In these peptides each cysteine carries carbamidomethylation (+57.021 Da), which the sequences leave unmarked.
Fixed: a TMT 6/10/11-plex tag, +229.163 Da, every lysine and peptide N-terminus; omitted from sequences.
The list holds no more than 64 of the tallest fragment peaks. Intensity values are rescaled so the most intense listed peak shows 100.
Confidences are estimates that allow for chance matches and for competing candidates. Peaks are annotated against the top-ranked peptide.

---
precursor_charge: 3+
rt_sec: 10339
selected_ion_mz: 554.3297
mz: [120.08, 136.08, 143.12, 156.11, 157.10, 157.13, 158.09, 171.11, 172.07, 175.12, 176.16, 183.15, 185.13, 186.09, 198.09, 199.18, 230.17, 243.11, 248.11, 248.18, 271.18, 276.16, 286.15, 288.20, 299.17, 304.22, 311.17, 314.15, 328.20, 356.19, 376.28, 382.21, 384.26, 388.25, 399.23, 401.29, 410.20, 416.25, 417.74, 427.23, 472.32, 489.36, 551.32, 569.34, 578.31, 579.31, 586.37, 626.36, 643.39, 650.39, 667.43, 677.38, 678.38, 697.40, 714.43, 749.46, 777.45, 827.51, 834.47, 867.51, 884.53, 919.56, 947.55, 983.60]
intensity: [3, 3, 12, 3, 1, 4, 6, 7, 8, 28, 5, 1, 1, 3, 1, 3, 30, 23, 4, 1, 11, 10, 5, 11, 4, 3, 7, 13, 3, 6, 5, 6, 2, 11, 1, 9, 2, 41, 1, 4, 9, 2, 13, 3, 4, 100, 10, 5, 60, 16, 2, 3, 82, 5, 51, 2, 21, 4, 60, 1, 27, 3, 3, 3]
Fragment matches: 579.31 (b2), 678.38 (b3), 834.47 (b5), 643.39 (y6), 714.43 (y7), 416.25 (b1), 230.17 (cleaved tag), 175.12 (y1), 884.53 (y9), 243.11 (internal AGN), 777.45 (b4), 650.39 (a3), 551.32 (a2), 314.15 (internal AGNA), 143.12 (internal GL-CO), 388.25 (a1), 288.20 (y2), 271.18 (y2-NH3), 586.37 (y5), 401.29 (y3), 472.32 (y4), 172.07 (internal GN), 171.11 (internal GL), 356.19 (internal LAGN), 158.09 (y1-NH3), 626.36 (y6-NH3), 697.40 (y7-NH3), 827.51 (y8), 157.13 (internal LA-CO), 299.17 (internal NAI), 983.60 (y10), 569.34 (y5-NH3), 136.08 (imm. Y), 186.09 (internal NA), 919.56 (a6), 947.55 (b6), 384.26 (y3-NH3), 749.46 (a4), 185.13 (internal LA), 157.10 (internal VG), 867.51 (y9-NH3)
Likeliest peptide: WYVVGLAGNAILR, almost certain, 99%
Formula: C76[13C]4H126N19[15N]O18
Calculated mass: 1659.9664 Da
Precursor mass error: +0.6 ppm
Backbone bonds with an ion: 12 of 12
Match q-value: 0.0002
From protein: Neutrophil gelatinase-associated lipocalin (LCN2, P80188)
Species: Homo sapiens
Neutral mass: 1659.967 Da
Stretches of unproven order: none

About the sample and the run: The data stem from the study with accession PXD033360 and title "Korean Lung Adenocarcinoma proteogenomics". organism=Homo sapiens. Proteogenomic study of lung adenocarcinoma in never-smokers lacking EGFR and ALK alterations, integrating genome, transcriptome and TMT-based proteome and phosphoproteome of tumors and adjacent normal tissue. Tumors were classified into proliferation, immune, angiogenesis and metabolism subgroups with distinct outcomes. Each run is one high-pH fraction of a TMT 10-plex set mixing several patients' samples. The sample: material: lung tissue; clinical group: never-smoker lung adenocarcinoma without EGFR or ALK alteration; extract: tryptic peptides, high-pH reversed-phase fraction, global proteome; fraction: 9. The sample was digested using trypsin. Fragment spectra were generated by HCD and measured on Q Exactive.